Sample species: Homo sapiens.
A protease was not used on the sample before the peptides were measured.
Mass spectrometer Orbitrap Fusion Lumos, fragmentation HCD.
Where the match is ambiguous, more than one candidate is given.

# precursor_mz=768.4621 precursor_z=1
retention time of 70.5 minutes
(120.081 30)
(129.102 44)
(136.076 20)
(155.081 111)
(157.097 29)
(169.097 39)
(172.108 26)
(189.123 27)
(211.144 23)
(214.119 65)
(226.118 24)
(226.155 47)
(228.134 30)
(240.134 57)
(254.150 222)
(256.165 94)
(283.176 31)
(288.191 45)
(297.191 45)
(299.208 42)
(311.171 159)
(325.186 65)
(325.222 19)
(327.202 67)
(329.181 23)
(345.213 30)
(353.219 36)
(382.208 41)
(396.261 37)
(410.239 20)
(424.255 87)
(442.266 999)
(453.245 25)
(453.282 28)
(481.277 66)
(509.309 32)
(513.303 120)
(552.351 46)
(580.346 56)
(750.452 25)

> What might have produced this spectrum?
VGVAPGVGL (99%)

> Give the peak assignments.
189.12 → y2
288.19 → y3
345.21 → y4
442.27 → y5
513.30 → y6
157.10 → b2
256.17 → b3
327.20 → b4
424.26 → b5
481.28 → b6
580.35 → b7
129.10 → a2
299.21 → a4
396.26 → a5
453.28 → a6
552.35 → a7
750.45 → p-H2O
155.08 → PG internal
169.10 → AP internal
214.12 → GVG internal
226.12 → APG internal
228.13 → GVA internal
254.15 → PGV internal
311.17 → PGVG internal
325.19 → GVAP internal